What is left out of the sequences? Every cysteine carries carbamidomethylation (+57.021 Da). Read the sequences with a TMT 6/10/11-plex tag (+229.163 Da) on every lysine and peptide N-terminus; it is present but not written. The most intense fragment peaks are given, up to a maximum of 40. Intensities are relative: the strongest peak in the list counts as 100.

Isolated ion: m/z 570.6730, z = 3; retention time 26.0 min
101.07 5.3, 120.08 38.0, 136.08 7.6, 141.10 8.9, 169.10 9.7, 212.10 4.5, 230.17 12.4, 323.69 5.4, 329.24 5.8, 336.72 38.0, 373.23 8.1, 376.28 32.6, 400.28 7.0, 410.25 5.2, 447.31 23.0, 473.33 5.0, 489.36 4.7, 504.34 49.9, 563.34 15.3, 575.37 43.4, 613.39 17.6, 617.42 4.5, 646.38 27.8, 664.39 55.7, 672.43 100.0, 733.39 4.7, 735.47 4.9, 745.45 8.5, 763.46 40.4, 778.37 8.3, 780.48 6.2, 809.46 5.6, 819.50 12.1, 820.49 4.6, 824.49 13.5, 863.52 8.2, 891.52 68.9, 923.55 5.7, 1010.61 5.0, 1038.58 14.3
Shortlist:
1. VAYTVQFPAGAK (99%)
Precursor error: +3.1 ppm
Matched intensity: 85%
Cleavages seen: 11 of 11
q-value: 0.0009
Protein's organism: Chlamydomonas reinhardtii
Ion assignments: 101.07 -> imm(Q), 120.08 -> imm(F), 136.08 -> imm(Y), 141.10 -> int(PA-CO), 169.10 -> int(PA), 230.17 -> whole tag, 329.24 -> b1, 336.72 -> y5++, 376.28 -> y1, 400.28 -> b2, 410.25 -> y6++, 447.31 -> y2, 504.34 -> y3, 563.34 -> b3, 575.37 -> y4, 646.38 -> b4-H2O, 664.39 -> b4, 672.43 -> y5, 745.45 -> b5-H2O, 763.46 -> b5, 819.50 -> y6, 863.52 -> a6, 891.52 -> b6, 1038.58 -> b7

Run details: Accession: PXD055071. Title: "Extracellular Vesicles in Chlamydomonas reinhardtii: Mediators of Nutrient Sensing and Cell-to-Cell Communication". The origin of the sample is Chlamydomonas reinhardtii. Experimental condition: material: extracellular vesicles from culture medium. The digestion used trypsin. Which instrument and fragmentation? Orbitrap Fusion and HCD.